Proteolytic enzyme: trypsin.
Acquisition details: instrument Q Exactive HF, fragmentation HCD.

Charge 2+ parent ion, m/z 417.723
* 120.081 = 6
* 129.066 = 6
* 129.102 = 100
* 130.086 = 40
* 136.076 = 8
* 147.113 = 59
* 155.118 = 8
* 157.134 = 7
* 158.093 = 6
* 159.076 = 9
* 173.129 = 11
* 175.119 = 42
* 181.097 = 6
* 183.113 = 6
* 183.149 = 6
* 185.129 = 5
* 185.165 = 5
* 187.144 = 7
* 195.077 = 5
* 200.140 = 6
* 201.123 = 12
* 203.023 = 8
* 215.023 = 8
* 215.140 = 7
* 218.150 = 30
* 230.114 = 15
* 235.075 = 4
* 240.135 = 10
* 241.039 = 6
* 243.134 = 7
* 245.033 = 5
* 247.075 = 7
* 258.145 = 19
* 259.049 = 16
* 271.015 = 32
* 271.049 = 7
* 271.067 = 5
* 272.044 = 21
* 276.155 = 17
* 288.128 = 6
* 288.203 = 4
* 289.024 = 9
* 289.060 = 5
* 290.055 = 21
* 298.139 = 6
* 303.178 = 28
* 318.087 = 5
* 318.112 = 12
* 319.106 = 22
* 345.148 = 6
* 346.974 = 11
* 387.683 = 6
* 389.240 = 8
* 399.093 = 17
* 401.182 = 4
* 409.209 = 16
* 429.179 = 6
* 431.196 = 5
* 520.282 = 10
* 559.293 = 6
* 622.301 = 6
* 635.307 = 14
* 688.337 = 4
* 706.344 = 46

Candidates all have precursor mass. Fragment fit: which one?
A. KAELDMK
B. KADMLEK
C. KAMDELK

The peptide is KADMLEK (B).

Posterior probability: 99%
Fragment matches: 147.11 y_1, 276.16 y_2, 389.24 y_3, 520.28 y_4, 635.31 y_5, 706.34 y_6, 200.14 b_2, 559.29 b_5, 688.34 b_6, 129.10 y_1-H2O, 130.09 y_1-NH3, 258.15 y_2-H2O, 183.11 b_2-NH3, 298.14 b_3-NH3, 429.18 b_4-NH3, 409.21 precursor-NH3^2, 318.11 int. ADM, 431.20 int. ADML